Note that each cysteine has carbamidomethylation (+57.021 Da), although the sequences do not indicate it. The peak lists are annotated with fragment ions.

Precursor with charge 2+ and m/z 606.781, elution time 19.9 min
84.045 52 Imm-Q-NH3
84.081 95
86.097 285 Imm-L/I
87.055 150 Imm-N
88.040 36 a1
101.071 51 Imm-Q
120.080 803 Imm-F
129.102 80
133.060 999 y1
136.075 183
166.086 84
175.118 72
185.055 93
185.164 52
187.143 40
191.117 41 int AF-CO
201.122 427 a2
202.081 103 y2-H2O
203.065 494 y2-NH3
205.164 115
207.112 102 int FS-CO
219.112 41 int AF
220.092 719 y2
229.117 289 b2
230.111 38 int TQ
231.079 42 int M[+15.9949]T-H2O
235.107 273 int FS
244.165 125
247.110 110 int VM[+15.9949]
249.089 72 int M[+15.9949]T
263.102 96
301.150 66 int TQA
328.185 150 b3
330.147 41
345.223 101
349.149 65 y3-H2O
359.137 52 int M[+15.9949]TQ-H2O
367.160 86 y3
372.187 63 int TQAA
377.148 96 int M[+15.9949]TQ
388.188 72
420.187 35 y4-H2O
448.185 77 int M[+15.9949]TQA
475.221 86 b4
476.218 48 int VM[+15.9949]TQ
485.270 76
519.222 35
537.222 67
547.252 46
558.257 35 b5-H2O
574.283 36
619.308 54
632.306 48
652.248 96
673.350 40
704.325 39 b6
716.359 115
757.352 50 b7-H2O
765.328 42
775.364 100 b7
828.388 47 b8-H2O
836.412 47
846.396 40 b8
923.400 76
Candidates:
* DIVM[+15.9949]TQAAFSN, near certain, 99%
Modified residues: oxidation on M4
Molecular formula: C51H81N13O19S
Monoisotopic mass: 1211.5492 Da
Share of listed intensity explained: 76%
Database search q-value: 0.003
Neutral mass: 1211.547 Da

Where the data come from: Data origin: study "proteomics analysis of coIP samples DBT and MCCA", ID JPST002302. Sample species: Mus musculus. Sample details: genotype: wild type; treatment: anti-MCCA antibody pull-down. The digestion used trypsin. The peptide ions were fragmented by HCD; the mass spectrometer was Q Exactive.